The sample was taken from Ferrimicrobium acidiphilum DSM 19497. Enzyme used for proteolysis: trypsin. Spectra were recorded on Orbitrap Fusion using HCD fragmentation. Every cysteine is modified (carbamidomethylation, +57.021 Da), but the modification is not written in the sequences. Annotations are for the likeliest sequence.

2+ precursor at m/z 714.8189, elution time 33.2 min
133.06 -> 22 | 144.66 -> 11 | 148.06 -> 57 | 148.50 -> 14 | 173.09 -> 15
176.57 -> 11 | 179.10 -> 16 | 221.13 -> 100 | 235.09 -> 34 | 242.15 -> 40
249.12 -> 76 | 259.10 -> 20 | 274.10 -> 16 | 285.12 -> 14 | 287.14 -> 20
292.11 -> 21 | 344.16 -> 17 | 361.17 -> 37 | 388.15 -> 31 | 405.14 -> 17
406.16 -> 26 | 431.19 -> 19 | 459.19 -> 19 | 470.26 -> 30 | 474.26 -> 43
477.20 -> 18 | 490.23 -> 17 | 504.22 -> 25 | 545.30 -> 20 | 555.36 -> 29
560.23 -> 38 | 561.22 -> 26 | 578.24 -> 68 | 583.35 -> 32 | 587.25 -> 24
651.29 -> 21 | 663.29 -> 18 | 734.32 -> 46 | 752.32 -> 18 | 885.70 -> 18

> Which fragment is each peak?
148.06 y1, 173.09 internal TA, 221.13 a2, 235.09 y2, 249.12 b2, 259.10 internal NGS, 274.10 y3-H2O, 287.14 internal TAN, 292.11 y3, 344.16 internal TANG, 388.15 y4-H2O, 405.14 internal DSMA, 406.16 y4, 459.19 y5-H2O, 477.20 y5, 560.23 y6-H2O, 561.22 y6-NH3, 578.24 y6, 663.29 b6-H2O, 734.32 b7-H2O, 752.32 b7

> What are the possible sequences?
TFVDSMAVTANGSE
Match confidence: near certain